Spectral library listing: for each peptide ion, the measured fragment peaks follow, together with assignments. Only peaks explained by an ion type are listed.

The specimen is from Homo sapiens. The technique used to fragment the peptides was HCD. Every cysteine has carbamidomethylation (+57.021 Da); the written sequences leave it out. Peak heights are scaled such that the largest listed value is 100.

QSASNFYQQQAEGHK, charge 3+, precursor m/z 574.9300
110.071 | 10.6 = immonium H
120.081 | 36.6 = immonium F
136.075 | 100.0 = immonium Y
147.112 | 12.4 = y1
202.082 | 18.4 = internal SN
284.170 | 10.3 = y2
292.128 | 14.8 = internal YQ
341.192 | 27.5 = y3
349.149 | 10.9 = internal SNF
390.686 | 10.8 = y7-NH3²⁺
454.715 | 19.1 = y8-NH3²⁺
470.198 | 26.6 = b5-H2O
541.271 | 45.5 = y5
544.758 | 23.5 = y9²⁺
568.930 | 16.7 = precursor-H2O³⁺
617.265 | 70.3 = b6-H2O
635.277 | 12.0 = b6
652.302 | 23.1 = y6-NH3
669.332 | 22.9 = y6
675.311 | 10.6 = y11²⁺
779.374 | 14.3 = y7-H2O
797.386 | 37.8 = y7
908.415 | 44.3 = y8-NH3
925.443 | 32.7 = y8
1088.506 | 20.5 = y9
Confidence: 99%

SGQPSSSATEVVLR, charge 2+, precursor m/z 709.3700
117.066 | 2.7 = a2
145.060 | 12.5 = b2
175.118 | 2.5 = y1
185.091 | 9.1 = internal PS
245.124 | 3.5 = a3
272.123 | 2.9 = internal PSS
273.118 | 11.7 = b3
387.271 | 2.6 = y3
486.339 | 5.6 = y4
564.306 | 4.6 = y11-H2O²⁺
573.312 | 58.0 = y11²⁺
615.373 | 4.2 = y5
628.337 | 5.1 = y12-H2O²⁺
716.427 | 14.1 = y6
787.462 | 12.5 = y7
874.496 | 14.9 = y8
961.530 | 27.6 = y9
1048.558 | 21.5 = y10
1127.588 | 5.0 = y11-H2O
1145.612 | 100.0 = y11
Confidence: 90%

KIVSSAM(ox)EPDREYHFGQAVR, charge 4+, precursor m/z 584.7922
110.072 | 61.0 = immonium H
120.081 | 29.6 = immonium F
136.076 | 16.6 = immonium Y
175.119 | 49.4 = y1
185.165 | 36.9 = internal IV-CO
213.160 | 15.3 = internal IV
407.720 | 20.2 = y7²⁺
530.306 | 100.0 = y5
631.829 | 23.0 = y10²⁺
636.958 | 24.0 = y16³⁺
665.973 | 29.8 = y17³⁺
677.372 | 83.8 = y6
698.991 | 32.3 = y18³⁺
699.326 | 49.2 = y18³⁺ isotope
737.861 | 80.2 = y12²⁺
802.384 | 20.3 = y13²⁺
802.883 | 25.7 = y13²⁺ isotope
843.907 | 16.7 = y14-CH4SO²⁺
844.406 | 19.8 = y14-CH4SO²⁺ isotope
875.908 | 17.0 = y14²⁺
876.404 | 20.7 = y14²⁺ isotope
954.935 | 26.1 = y16²⁺
966.455 | 67.4 = y17-CH4SO²⁺
998.452 | 54.4 = y17²⁺
998.956 | 77.6 = y17²⁺ isotope
Confidence: 99%

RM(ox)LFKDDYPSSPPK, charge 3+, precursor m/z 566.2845
120.081 | 21.8 = immonium F
129.102 | 45.0 = y1-H2O
136.076 | 38.4 = immonium Y
147.113 | 10.8 = y1
185.092 | 8.7 = internal PS
226.155 | 11.5 = y2-H2O
244.166 | 38.5 = y2
306.672 | 19.0 = y6²⁺
323.208 | 10.7 = y3-H2O
341.219 | 96.3 = y3
404.213 | 15.6 = b6²⁺
417.227 | 12.5 = b3
428.253 | 14.7 = y4
461.727 | 31.9 = b7²⁺
500.300 | 21.4 = b4-CH4SO
515.284 | 14.3 = y5
543.258 | 15.0 = b8²⁺
544.951 | 34.2 = precursor-CH4SO³⁺
545.286 | 38.0 = precursor-CH4SO³⁺ isotope
564.297 | 42.0 = b4
612.336 | 100.0 = y6
669.806 | 12.5 = b11-H2O²⁺
678.815 | 17.0 = b11²⁺
775.400 | 28.3 = y7
807.416 | 8.3 = b6
858.448 | 10.2 = b7-CH4SO
1005.454 | 15.4 = y9
Confidence: 99%

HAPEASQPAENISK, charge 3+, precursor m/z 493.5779
110.072 | 5.4 = immonium H
129.102 | 6.4 = y1-H2O
130.086 | 4.6 = y1-NH3
147.112 | 7.1 = y1
198.087 | 7.5 = internal SQ-H2O
209.103 | 27.5 = b2
216.097 | 6.0 = internal SQ
227.102 | 5.2 = internal PE
234.144 | 8.3 = y2
288.131 | 16.2 = b6-H2O²⁺
297.137 | 5.0 = b6²⁺
298.138 | 14.1 = internal APE
347.228 | 6.2 = y3
379.704 | 38.1 = y7²⁺
412.180 | 11.3 = internal PAEN
434.728 | 5.1 = y8-H2O²⁺
435.196 | 30.7 = b4
461.266 | 5.5 = y4
478.240 | 5.6 = y9-H2O²⁺
506.234 | 40.0 = b5
525.265 | 9.9 = internal PAENI
575.255 | 22.5 = b6-H2O
590.314 | 10.1 = y5
593.269 | 8.6 = b6
661.349 | 14.3 = y6
721.319 | 9.4 = b7
758.400 | 100.0 = y7
869.440 | 7.0 = y8-NH3
Confidence: 99%

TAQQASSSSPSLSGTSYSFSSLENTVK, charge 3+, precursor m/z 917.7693
120.081 | 13.9 = immonium F
136.076 | 26.3 = immonium Y
145.097 | 11.4 = a2
147.113 | 20.1 = y1
173.092 | 12.9 = b2
200.103 | 10.9 = internal AQ
246.181 | 12.2 = y2
257.124 | 23.9 = internal QQ
301.151 | 16.4 = b3
328.162 | 12.8 = internal AQQ
398.168 | 10.8 = internal YSF
429.209 | 21.2 = b4
461.271 | 35.1 = y4
482.236 | 11.5 = b5-H2O
500.246 | 40.9 = b5
587.283 | 18.4 = b6
590.315 | 29.2 = y5
674.315 | 10.8 = b7
703.399 | 28.3 = y6
743.333 | 10.8 = b8-H2O
790.433 | 49.5 = y7
830.367 | 21.0 = b9-H2O
848.375 | 13.8 = b9
877.462 | 97.6 = y8
943.461 | 16.5 = y18-H2O²⁺
952.464 | 14.7 = y18²⁺
1014.448 | 13.7 = b11-H2O
1024.530 | 76.9 = y9
1111.561 | 100.0 = y10
1274.635 | 43.5 = y11
1361.662 | 30.4 = y12
1519.735 | 12.3 = y14
1606.770 | 14.4 = y15
Confidence: 99%